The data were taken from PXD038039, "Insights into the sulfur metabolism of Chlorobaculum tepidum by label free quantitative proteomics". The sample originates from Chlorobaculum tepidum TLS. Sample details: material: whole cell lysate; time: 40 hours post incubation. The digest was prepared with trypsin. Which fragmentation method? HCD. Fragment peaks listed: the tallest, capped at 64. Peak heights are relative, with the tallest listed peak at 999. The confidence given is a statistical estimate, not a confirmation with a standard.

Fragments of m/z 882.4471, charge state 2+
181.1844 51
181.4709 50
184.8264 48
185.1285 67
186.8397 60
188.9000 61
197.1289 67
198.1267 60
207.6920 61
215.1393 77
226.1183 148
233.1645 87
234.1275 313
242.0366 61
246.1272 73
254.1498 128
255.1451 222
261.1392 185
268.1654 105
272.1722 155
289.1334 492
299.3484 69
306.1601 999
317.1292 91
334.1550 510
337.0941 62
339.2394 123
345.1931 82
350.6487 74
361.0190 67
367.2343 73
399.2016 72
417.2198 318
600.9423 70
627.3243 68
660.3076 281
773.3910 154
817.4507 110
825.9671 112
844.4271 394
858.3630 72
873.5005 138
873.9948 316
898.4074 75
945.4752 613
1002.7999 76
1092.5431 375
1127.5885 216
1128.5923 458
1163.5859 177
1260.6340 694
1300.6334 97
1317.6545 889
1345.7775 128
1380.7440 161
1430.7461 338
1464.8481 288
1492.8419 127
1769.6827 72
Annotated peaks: 417.2198 [y4] | 660.3076 [y6] | 773.3910 [y7] | 844.4271 [y8] | 945.4752 [y9] | 1092.5431 [y10] | 1163.5859 [y11] | 1260.6340 [y12] | 1317.6545 [y13] | 1430.7461 [y14] | 334.1550 [b2] | 1300.6334 [y13-NH3] | 306.1601 [a2] | 185.1285 [int AL] | 226.1183 [int GPA] | 268.1654 [int IGP]
Best candidate: WFIGPAFTALNEGGQR, almost certain, 99%
Modified residues: none | Formula: C82H118N22O22 | Calculated mass: 1762.8791 Da | Mass error: +0.3 ppm | Share of listed intensity explained: 53% | Protein match: Bacteriochlorophyll a protein (fmoA, Q46393) | Precursor neutral mass: 1762.880 Da | Termini: one end was not made by the enzyme | Order not fixed by the main ion series: W1-F2, N11-E12, G13-R16